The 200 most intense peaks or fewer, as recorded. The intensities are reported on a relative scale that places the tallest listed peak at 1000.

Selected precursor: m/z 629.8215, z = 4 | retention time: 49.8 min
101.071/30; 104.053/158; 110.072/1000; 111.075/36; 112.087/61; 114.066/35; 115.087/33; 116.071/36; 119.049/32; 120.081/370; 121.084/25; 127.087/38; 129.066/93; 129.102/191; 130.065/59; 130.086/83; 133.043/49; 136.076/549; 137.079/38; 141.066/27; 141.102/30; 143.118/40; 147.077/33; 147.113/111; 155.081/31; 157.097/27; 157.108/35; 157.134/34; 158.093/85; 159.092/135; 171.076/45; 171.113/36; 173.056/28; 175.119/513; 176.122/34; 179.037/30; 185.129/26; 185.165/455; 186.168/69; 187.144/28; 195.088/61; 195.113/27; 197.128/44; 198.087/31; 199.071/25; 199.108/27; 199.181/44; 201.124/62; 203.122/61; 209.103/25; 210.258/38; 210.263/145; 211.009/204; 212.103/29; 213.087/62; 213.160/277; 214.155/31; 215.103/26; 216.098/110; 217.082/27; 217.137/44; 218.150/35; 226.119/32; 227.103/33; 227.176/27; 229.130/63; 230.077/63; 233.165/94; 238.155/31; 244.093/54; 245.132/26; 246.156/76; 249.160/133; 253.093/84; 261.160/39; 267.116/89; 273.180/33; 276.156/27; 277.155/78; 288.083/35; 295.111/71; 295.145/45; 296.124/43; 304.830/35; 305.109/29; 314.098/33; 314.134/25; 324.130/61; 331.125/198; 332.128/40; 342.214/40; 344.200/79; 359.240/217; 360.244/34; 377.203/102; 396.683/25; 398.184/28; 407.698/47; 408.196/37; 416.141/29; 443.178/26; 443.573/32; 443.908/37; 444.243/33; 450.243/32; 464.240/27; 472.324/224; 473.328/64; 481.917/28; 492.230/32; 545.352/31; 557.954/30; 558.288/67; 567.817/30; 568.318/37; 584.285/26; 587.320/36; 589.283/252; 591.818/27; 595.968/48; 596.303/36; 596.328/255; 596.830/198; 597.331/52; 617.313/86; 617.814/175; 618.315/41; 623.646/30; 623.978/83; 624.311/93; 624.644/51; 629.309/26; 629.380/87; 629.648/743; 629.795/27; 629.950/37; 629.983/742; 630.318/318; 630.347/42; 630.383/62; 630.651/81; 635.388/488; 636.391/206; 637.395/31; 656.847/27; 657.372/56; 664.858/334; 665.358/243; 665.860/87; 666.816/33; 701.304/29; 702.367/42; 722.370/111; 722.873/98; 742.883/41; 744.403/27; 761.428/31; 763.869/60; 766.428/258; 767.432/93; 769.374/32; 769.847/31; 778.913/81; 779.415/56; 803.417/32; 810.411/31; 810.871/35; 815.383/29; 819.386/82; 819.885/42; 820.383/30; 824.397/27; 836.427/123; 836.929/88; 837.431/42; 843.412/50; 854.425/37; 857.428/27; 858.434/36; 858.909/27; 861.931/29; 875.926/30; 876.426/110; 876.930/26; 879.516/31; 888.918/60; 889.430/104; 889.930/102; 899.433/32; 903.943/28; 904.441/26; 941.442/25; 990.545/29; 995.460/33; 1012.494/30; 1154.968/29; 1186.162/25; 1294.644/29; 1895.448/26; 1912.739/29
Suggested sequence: VIMVDHEGNKVDGDQIMYIIAR
Estimated probability: 99%
Modified residues: none
Monoisotopic mass: 2515.2563 Da
Mass error: +0.2 ppm
Intensity explained: 39%
Cleavages seen: 12 of 21
Protein: Phosphoglucosamine mutase (glmM, Q8X9L2)
Location: 247-268
Protein's organism: Escherichia coli
Residues whose order the peaks leave open: V1-I2, V4-E7, G8-N9, K10-V11, D12-Q15
Fragment matches:
175.119,y1
246.156,y2
359.240,y3
472.324,y4
635.388,y5
766.428,y6
879.516,y7
1294.644,y11
213.160,b2
344.200,b3
824.397,b7
995.460,b9
819.386,b15 2+
875.926,b16 2+
584.285,b16 3+
941.442,b17 2+
157.108,y1-H2O
158.093,y1-NH3
229.130,y2-NH3
342.214,y3-NH3
990.545,y8-NH3
810.871,b15-NH3 2+
185.165,a2
157.134,int IA-CO
173.056,int DG
185.129,int IA
199.181,int II-CO
215.103,int VD
216.098,int DQ-CO
217.137,int IM-CO
227.176,int II
244.093,int DQ
245.132,int IM
249.160,int YI-CO
253.093,int DH
267.116,int MY-CO
277.155,int YI
288.083,int DGD
295.111,int MY
324.130,int HEG
408.196,int IMY
416.141,int DGDQ
101.071,immonium Q
104.053,immonium M
110.072,immonium H
112.087,immonium R-NH3
136.076,immonium Y
111.075,immonium H 13C
137.079,immonium Y 13C
176.122,y1 13C
186.168,a2 13C
360.244,y3 13C
473.328,y4 13C
636.391,y5 13C
637.395,y5 13C2
767.432,y6 13C
819.885,b15 2+ 13C
820.383,b15 2+ 13C2

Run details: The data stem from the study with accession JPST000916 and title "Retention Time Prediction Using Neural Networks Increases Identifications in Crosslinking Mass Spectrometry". The material is from Escherichia coli. Sample details: strain: K-12 BW25113; material: cell lysate (soluble high molecular weight proteome); treatment: crosslinked with disuccinimidyl suberate; extract: SEC fractions pooled, SCX and hSAX fractionation; fraction: SCX 18, hSAX 10. Digestion enzyme: trypsin. The spectra were recorded on Q Exactive.